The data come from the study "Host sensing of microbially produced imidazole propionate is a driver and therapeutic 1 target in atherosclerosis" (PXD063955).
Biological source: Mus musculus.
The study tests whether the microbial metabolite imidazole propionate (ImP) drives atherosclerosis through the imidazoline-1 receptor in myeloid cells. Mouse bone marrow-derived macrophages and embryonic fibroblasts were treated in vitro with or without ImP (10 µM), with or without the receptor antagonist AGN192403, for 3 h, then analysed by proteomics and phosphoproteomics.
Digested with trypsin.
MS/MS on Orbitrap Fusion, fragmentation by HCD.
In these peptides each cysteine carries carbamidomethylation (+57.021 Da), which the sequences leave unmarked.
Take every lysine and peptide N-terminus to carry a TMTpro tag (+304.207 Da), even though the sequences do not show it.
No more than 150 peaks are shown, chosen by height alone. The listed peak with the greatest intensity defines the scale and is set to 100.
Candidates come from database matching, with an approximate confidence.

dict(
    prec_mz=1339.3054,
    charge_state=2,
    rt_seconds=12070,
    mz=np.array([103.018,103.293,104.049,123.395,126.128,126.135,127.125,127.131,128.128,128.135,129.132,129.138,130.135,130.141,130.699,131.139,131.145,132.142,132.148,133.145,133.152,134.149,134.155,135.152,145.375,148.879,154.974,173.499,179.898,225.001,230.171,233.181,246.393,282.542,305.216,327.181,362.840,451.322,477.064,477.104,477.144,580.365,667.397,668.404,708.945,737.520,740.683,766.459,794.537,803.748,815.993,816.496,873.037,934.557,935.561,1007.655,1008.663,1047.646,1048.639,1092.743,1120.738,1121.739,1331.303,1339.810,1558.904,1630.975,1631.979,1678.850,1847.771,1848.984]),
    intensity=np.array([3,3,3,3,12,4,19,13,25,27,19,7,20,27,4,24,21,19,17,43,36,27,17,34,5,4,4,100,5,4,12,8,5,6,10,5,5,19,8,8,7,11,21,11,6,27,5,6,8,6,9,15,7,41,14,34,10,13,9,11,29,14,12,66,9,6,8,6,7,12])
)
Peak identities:
451.322  y1 +K
580.365  y2 +E
667.397  y3 +S
766.459  y4 +V
934.557  y6 +PA
1047.646  y7 +L
737.520  b1 +K
794.537  b2 +G
1007.655  b4 +VN
1120.738  b5 +L
708.945  b9(2+)
1630.975  b11 +VD
815.993  b11(2+)
1092.743  a5
305.216  whole tag
126.128  reporter ion
126.135  reporter ion
127.125  reporter ion
127.131  reporter ion
128.128  reporter ion
128.135  reporter ion
129.132  reporter ion
129.138  reporter ion
130.135  reporter ion
130.141  reporter ion
131.139  reporter ion
131.145  reporter ion
132.142  reporter ion
132.148  reporter ion
133.145  reporter ion
133.152  reporter ion
134.149  reporter ion
134.155  reporter ion
135.152  reporter ion
668.404  y3 13C
816.496  b11(2+) 13C
935.561  y6 13C
1008.663  b4 13C
1121.739  b5 13C
1631.979  b11 13C
Best hit: KGVNLPGAAVDLPAVSEK
Confidence: very strong
Molecular formula: C102[13C]21H208N24[15N]6O34 | Precursor mass error: -1.2 ppm | Matched intensity: 68% | Backbone bonds with an ion: 11 of 17 | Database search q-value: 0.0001 | Taxon: Mus musculus | Precursor neutral mass: 2676.596 Da | Stretches of unproven order: V3-N4, P6-A9, V10-D11, P13-A14